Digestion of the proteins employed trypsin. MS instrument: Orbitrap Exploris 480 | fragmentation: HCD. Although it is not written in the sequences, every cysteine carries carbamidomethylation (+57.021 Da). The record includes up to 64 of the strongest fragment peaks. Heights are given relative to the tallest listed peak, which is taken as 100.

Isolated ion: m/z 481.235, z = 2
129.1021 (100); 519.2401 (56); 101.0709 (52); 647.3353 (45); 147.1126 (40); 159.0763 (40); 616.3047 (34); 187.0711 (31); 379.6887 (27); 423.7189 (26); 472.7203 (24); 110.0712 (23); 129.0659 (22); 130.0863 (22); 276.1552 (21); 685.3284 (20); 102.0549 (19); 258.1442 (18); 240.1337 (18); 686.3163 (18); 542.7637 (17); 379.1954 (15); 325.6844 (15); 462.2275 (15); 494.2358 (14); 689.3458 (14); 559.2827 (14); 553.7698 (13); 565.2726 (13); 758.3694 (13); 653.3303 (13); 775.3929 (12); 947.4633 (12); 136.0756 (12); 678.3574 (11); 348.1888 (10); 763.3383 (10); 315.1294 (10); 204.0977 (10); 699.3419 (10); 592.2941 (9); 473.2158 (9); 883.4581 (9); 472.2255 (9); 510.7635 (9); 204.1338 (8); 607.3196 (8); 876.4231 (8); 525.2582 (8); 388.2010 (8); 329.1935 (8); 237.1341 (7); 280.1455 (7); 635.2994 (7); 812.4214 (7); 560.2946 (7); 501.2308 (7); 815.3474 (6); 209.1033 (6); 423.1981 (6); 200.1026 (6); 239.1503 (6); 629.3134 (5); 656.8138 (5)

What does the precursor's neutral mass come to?
Mass (neutral) 960.455 Da, computed as (m/z − 1.00728) × 2.

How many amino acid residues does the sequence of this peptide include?
It has 9 residues.

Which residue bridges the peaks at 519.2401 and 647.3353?
The match is lysine (K): gap 128.0952, residue mass 128.0950.

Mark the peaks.
101.0709 imm Q; 102.0549 imm E; 129.1021 y1-H2O+; 130.0863 y1-NH3+; 147.1126 y1+; 159.0763 a2+; 187.0711 b2+; 200.1026 internal AQ; 258.1442 y2-H2O+; 276.1552 y2+; 315.1294 b3+; 379.1954 y7-H2O++; 379.6887 y7-NH3++; 388.2010 y7++; 423.7189 y8++; 472.2255 precursor-H2O++; 472.7203 precursor-NH3++; 501.2308 y5-H2O+; 519.2401 y5+; 647.3353 y6+; 686.3163 b7+; 758.3694 y7-NH3+; 775.3929 y7+; 815.3474 b8+

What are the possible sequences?
DAQKGGEEK - 99%

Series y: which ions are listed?
y1, y2, y5, y6, y7 and y8.

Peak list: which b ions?
b2, b3, b7 and b8.

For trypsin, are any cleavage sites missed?
It contains 1, located after K4.